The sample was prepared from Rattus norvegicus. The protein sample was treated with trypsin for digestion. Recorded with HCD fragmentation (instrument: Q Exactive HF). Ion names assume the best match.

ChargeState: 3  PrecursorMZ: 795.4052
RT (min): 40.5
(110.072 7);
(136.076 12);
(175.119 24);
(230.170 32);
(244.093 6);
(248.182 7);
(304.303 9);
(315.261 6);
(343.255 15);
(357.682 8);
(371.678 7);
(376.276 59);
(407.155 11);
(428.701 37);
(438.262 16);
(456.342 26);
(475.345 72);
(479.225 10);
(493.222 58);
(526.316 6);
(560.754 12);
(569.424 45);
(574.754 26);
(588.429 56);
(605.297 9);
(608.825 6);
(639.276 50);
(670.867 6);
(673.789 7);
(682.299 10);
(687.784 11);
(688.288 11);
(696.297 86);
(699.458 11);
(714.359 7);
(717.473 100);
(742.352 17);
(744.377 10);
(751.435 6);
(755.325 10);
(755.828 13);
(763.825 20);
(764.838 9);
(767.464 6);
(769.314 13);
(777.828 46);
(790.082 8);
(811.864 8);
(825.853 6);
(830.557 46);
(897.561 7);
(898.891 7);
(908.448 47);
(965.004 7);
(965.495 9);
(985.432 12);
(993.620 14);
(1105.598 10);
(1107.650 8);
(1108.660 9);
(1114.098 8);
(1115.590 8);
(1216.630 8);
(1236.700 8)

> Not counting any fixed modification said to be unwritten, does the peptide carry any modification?
Yes, this peptide has a TMT 6/10/11-plex tag on the N-terminus, carbamidomethylation on C3 and a TMT 6/10/11-plex tag on K15.

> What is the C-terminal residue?
Lysine [K].

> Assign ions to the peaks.
376.276: y(1)+ +K[TMT6plex], 475.345: y(2)+ +V, 588.429: y(3)+ +I, 717.473: y(4)+ +E, 830.557: y(5)+ +I, 993.620: y(6)+ +Y, 1236.700: y(8)+ +EN, 605.297: b(3)+ +[TMT6plex]-TNC[Carbamidomethyl], 742.352: b(4)+ +H, 371.678: b(4)++, 428.701: b(5)++ +N, 985.432: b(6)+ +E, 493.222: b(6)++, 574.754: b(7)++ +Y, 639.276: b(8)++ +E, 696.297: b(9)++ +N, 777.828: b(10)++ +Y, 898.891: b(12)++ +IE, 699.458: y(4)-H2O+, 687.784: b(9)-NH3++, 769.314: b(10)-NH3++, 825.853: b(11)-NH3++, 714.359: a(4)+, 244.093: internal-NE, 407.155: internal-NEY, 110.072: imm. H, 136.076: imm. Y, 230.170: cleaved tag, 688.288: b(9)-NH3++ 13C

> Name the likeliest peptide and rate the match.
[TMT6plex]-TNC[Carbamidomethyl]HNEYENYIEIVK[TMT6plex] [99%]

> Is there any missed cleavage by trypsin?
Missed sites: 0.

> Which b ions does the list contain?
b3, b4, b5, b6, b7, b8, b9, b10 and b12.

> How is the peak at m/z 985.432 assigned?
m/z 985.432 corresponds to b(6)+, i.e. the first 6 residues (TNCHNE), charge 1+.